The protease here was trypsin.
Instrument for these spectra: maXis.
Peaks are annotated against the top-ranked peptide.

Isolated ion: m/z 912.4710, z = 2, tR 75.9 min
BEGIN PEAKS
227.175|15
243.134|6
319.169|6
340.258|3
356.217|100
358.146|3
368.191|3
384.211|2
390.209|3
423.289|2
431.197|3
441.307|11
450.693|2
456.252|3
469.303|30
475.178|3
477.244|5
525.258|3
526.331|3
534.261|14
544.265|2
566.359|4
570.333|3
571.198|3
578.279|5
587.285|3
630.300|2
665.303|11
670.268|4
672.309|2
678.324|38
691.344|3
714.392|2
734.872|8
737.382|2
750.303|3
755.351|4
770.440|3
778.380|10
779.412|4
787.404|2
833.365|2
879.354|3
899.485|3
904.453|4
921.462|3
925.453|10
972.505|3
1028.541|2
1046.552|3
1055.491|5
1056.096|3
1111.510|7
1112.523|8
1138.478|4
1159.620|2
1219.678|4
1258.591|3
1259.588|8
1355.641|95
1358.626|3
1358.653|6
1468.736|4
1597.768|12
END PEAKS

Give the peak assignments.
b(2): 227.175
int. IE: 243.134
y(3): 319.169
b(3): 356.217
y(4): 390.209
a(4): 441.307
b(4): 469.303
y(5): 477.244
y(6): 534.261
b(5): 566.359
y(7): 665.303
y(13)(2+): 678.324
int. PFGEFL: 691.344
y(14)(2+): 734.872
b(7): 770.440
y(8): 778.380
b(8): 899.485
y(9): 925.453
b(9)-H2O: 1028.541
b(9): 1046.552
y(11): 1111.510
y(11) iso1: 1112.523
b(10): 1159.620
y(12): 1258.591
y(13): 1355.641
y(14): 1468.736
y(15): 1597.768

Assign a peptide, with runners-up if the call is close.
1. LIELPFGEFLMGSASGR (0.99)

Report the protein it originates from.
SWI/SNF complex subunit SWI3A (SWI3A, Q8W475), residues 266 to 282 (other genes whose proteins hold it: 3).

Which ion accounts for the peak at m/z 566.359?
The annotation at m/z 566.359 is b(5), which stands for the first 5 residues (LIELP), charge 1+.